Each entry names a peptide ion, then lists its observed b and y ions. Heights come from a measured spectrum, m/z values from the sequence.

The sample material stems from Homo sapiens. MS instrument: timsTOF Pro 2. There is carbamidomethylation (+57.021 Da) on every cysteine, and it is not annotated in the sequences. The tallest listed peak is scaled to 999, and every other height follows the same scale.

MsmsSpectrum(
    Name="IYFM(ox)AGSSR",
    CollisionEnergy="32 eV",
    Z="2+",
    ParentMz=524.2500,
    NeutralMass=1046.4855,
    ms2=[(477.242, 999, "y5"), (624.277, 611, "y6"), (424.223, 368, "b3"), (771.345, 273, "y7"), (406.204, 268, "y4"), (934.409, 239, "y8")]
)

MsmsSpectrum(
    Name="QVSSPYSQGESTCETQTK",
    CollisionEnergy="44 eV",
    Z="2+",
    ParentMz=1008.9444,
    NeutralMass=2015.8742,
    ms2=[(749.346, 999, "b7"), (402.198, 958, "b4"), (1140.484, 616, "y10"), (1268.542, 561, "y11"), (1355.574, 315, "y12"), (1063.469, 301, "b10"), (1251.549, 274, "b12")]
)

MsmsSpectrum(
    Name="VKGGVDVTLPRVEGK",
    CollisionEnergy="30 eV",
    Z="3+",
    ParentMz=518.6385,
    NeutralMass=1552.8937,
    ms2=[(450.269, 999, "y8++"), (685.399, 874, "y6"), (663.872, 538, "y13++"), (557.317, 528, "y10++"), (606.851, 523, "y11++"), (899.531, 485, "y8"), (611.369, 451, "b12++"), (675.891, 451, "b13++"), (588.346, 399, "y5"), (499.803, 327, "y9++"), (556.309, 293, "b6"), (342.214, 279, "b4"), (635.362, 259, "y12++"), (998.599, 259, "y9"), (756.425, 255, "b8"), (1113.626, 240, "y10"), (655.377, 216, "b7"), (798.483, 187, "y7"), (727.920, 135, "y14++")]
)

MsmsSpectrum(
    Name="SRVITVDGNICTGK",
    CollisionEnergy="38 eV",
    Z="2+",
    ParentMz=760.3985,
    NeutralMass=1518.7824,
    ms2=[(942.500, 999, "b9"), (244.140, 562, "b2"), (692.340, 562, "y6"), (557.341, 475, "b5"), (771.436, 456, "b7"), (305.182, 412, "y3"), (749.361, 412, "y7"), (656.409, 381, "b6"), (828.457, 350, "b8"), (465.213, 337, "y4"), (963.456, 256, "y9"), (456.293, 244, "b4"), (1215.615, 244, "b11"), (1055.584, 237, "b10"), (1276.657, 112, "y12")]
)

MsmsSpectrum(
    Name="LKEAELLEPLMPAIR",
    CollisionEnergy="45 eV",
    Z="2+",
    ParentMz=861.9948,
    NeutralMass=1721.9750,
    ms2=[(926.513, 999, "y8"), (926.519, 823, "b8"), (797.470, 754, "y7"), (684.393, 632, "b6"), (797.477, 578, "b7"), (371.229, 558, "b3"), (456.293, 431, "y4"), (1352.761, 431, "y12"), (242.186, 353, "b2"), (359.240, 338, "y3"), (700.417, 338, "y6"), (1267.697, 333, "b11"), (1039.597, 304, "y9"), (571.309, 299, "b5"), (442.266, 274, "b4"), (587.333, 250, "y5"), (1152.681, 250, "y10"), (1435.786, 240, "b13"), (1481.803, 196, "y13"), (1136.656, 142, "b10"), (1281.724, 127, "y11")]
)

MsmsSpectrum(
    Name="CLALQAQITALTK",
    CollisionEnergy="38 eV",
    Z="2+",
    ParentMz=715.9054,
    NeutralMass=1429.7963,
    ms2=[(345.159, 999, "b3"), (1086.652, 809, "y10"), (458.243, 729, "b4"), (274.122, 638, "b2"), (248.160, 496, "y2"), (533.329, 496, "y5"), (646.413, 472, "y6"), (999.529, 454, "b9"), (845.509, 441, "y8"), (774.472, 405, "y7"), (1070.566, 405, "b10"), (586.302, 368, "b5"), (657.339, 355, "b6"), (1270.773, 300, "y12"), (898.482, 288, "b8"), (1157.689, 288, "y11"), (785.397, 270, "b7"), (973.568, 245, "y9"), (432.282, 55, "y4")]
)